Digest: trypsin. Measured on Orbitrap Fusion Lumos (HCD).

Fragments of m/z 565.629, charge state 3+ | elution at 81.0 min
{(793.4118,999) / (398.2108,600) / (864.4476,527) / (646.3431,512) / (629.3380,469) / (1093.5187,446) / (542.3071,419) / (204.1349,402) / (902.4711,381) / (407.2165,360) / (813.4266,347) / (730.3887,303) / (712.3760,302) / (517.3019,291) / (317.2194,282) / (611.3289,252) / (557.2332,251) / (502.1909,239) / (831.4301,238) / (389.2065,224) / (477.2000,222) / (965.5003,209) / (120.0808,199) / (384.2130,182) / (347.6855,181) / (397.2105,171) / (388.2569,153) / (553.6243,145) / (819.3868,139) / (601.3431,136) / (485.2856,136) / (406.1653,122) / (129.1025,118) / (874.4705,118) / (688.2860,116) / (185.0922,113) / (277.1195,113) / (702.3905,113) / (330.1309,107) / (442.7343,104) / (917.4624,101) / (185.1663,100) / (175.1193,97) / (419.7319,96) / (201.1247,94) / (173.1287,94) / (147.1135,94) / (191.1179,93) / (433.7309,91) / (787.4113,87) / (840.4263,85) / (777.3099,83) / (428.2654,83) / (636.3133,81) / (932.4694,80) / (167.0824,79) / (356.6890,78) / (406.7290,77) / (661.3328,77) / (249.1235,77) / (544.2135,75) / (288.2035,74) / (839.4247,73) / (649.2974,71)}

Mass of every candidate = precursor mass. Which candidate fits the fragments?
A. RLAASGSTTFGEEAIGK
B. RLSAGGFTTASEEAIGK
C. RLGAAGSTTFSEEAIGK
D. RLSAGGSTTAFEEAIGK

Option D, RLSAGGSTTAFEEAIGK. The number of matched b and y ions is 6 for A, 9 for B, 6 for C and 17 for D.

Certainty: 99%
Interpreted peaks: 120.0808 = F immonium; 129.1025 = y_1-H2O; 147.1135 = y_1; 173.1287 = internal-LS-CO; 201.1247 = internal-LS; 204.1349 = y_2; 249.1235 = internal-FE-CO; 277.1195 = internal-FE; 317.2194 = y_3; 330.1309 = internal-EEA; 356.6890 = b_8-H2O(2+); 388.2569 = y_4; 397.2105 = y_7(2+); 406.1653 = internal-FEE; 407.2165 = b_9-H2O(2+); 428.2654 = b_4; 442.7343 = b_10-H2O(2+); 477.2000 = internal-AFEE; 485.2856 = b_5; 517.3019 = y_5; 542.3071 = b_6; 601.3431 = a_7; 611.3289 = b_7-H2O; 629.3380 = b_7; 646.3431 = y_6; 702.3905 = a_8; 712.3760 = b_8-H2O; 730.3887 = b_8; 793.4118 = y_7; 813.4266 = b_9-H2O; 831.4301 = b_9; 864.4476 = y_8; 902.4711 = b_10; 965.5003 = y_9